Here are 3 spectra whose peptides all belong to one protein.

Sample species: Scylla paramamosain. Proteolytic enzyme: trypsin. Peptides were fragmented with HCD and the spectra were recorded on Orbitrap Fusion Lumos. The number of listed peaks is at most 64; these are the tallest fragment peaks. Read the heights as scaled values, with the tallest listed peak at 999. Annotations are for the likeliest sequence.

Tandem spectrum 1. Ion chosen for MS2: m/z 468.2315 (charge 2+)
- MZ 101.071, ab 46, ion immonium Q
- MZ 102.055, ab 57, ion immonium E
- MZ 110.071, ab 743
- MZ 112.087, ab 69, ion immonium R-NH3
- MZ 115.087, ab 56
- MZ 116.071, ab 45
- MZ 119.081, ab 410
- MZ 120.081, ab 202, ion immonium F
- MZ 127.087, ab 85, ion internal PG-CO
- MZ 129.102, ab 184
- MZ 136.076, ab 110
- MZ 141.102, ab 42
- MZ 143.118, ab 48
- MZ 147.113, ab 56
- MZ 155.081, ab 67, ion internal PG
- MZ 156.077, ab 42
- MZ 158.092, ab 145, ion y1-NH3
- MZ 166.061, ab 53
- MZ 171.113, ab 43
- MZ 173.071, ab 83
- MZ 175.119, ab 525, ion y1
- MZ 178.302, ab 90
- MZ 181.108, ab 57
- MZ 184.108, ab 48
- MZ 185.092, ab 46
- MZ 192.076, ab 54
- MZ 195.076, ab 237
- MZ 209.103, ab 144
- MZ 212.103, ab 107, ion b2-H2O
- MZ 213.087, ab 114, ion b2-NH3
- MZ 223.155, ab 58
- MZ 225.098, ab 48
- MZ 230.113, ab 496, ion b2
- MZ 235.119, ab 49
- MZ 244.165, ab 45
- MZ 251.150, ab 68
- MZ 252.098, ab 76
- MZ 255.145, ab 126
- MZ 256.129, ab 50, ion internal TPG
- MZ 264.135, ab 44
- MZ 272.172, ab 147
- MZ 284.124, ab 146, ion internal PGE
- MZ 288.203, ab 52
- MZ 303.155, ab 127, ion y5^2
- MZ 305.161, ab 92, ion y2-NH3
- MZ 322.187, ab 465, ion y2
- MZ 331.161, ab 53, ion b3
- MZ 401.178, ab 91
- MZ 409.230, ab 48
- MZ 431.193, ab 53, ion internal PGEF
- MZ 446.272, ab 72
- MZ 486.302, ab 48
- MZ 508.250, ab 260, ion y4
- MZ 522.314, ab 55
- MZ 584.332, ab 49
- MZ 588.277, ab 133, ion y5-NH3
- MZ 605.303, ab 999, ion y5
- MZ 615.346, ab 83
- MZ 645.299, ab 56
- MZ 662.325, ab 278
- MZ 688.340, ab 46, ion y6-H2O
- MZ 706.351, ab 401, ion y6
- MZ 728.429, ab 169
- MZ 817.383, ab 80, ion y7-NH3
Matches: {"TQTPGEFR": "almost certain"}

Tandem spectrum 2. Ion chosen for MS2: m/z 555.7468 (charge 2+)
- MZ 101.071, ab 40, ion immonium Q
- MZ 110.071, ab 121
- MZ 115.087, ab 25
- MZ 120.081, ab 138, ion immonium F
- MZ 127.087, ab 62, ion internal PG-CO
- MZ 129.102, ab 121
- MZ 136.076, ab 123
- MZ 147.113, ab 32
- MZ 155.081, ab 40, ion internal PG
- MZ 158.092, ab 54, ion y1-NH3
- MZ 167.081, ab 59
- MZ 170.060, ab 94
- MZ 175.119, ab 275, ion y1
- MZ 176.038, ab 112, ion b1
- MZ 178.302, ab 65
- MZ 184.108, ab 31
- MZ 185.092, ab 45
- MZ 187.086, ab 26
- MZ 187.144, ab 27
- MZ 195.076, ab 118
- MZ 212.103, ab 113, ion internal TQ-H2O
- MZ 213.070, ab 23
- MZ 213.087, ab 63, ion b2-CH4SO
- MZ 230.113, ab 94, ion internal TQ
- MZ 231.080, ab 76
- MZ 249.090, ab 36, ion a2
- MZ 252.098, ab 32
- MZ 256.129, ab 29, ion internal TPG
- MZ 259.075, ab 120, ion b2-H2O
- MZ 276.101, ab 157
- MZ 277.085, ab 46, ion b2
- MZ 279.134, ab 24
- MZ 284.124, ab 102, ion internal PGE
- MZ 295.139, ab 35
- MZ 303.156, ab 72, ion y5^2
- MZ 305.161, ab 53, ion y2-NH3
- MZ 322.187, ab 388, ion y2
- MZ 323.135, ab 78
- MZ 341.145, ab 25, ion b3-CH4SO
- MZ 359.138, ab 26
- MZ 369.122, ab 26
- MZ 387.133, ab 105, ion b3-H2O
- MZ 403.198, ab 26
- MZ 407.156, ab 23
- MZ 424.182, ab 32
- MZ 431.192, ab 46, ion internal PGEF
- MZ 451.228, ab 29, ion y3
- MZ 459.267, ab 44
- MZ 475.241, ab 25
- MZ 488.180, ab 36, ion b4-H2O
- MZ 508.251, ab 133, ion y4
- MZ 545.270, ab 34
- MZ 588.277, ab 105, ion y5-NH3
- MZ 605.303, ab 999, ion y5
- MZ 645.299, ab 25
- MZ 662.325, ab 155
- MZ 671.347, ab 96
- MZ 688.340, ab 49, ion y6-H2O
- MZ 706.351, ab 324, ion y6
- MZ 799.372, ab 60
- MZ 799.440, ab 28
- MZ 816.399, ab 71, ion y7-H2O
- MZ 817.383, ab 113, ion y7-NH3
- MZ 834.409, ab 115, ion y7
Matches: {"[Formyl]-M[Oxidation]TQTPGEFR": "highly likely"}

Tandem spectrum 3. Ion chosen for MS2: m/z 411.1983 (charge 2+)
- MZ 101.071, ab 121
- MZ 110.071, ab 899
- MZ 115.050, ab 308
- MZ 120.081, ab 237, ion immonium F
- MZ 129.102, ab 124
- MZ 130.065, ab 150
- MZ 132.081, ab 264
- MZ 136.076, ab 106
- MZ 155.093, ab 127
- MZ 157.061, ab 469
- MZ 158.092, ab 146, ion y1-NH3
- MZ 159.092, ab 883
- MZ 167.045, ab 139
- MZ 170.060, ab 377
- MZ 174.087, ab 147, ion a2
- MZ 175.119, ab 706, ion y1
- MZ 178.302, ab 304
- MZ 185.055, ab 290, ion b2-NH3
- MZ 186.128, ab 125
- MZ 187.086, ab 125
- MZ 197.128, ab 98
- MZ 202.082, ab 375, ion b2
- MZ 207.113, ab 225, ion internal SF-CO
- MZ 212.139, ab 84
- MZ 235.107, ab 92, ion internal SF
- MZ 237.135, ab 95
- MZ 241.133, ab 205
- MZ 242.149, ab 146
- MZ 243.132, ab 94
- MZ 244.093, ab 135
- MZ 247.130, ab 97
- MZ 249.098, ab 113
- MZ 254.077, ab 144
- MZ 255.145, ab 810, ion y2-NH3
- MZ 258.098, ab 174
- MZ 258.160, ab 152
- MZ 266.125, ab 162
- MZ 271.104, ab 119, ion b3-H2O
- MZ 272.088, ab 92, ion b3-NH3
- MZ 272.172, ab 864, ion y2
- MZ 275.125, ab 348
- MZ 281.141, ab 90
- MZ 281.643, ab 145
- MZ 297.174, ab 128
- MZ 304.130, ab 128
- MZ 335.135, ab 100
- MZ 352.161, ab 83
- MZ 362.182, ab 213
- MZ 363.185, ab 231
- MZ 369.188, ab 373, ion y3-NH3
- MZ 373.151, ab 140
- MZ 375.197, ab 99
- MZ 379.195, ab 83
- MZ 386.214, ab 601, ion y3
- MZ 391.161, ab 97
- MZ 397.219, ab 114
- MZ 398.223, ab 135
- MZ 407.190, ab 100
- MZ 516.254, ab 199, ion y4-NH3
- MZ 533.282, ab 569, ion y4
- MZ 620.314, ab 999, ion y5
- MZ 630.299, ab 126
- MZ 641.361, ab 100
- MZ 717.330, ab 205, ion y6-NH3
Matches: {"SNSFNPR": "almost certain"}

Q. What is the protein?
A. Tyrosinase copper-binding domain-containing protein (O3P69_004987, A0AAW0UCQ1).

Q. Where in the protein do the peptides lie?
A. SNSFNPR (50-56), MTQTPGEFR (175-183), TQTPGEFR (176-183).

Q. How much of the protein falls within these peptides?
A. The protein has 664 residues and they cover 16 of them (2%).